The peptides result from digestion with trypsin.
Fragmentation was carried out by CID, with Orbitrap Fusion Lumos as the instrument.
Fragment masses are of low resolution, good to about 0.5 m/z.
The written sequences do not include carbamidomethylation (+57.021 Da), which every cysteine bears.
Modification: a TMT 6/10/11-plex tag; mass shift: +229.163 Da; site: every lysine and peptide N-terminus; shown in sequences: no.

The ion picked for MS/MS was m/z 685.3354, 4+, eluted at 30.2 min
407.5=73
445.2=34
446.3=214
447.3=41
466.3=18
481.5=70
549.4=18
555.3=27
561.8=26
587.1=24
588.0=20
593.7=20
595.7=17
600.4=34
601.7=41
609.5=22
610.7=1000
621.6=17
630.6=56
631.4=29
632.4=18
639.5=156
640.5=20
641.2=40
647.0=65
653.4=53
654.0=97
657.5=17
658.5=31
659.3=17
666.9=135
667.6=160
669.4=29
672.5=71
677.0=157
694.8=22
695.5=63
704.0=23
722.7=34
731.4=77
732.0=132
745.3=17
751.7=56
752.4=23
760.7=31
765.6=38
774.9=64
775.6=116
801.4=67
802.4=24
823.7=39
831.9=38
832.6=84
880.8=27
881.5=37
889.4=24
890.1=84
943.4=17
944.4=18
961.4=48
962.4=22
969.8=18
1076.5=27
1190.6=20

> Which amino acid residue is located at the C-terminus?
The residue is lysine (K).

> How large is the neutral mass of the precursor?
The neutral mass is 2737.312 Da, from (m/z − 1.00728) × 4.

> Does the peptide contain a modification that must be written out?
No, none to report.

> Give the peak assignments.
610.7 y9++
666.9 y10++ +L
731.4 y11++ +E
774.9 y12++ +S
831.9 y13++ +N
446.3 b2 +SE
801.4 b6
961.4 b7 +C
1076.5 b8 +D
1190.6 b9 +N
639.5 b10++ +S
704.0 b11++ +E
669.4 b5-H2O
447.3 b2 13C
802.4 b6 13C
962.4 b7 13C

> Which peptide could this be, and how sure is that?
SEPGSNCDNSELPGTLHNSHK
Confidence: very strong, 99%
Lower-ranked matches: nothing close

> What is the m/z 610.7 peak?
For m/z 610.7, the assignment is y9++: the last 9 residues (PGTLHNSHK), charge 2+.

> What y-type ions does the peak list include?
y9, y10, y11, y12 and y13.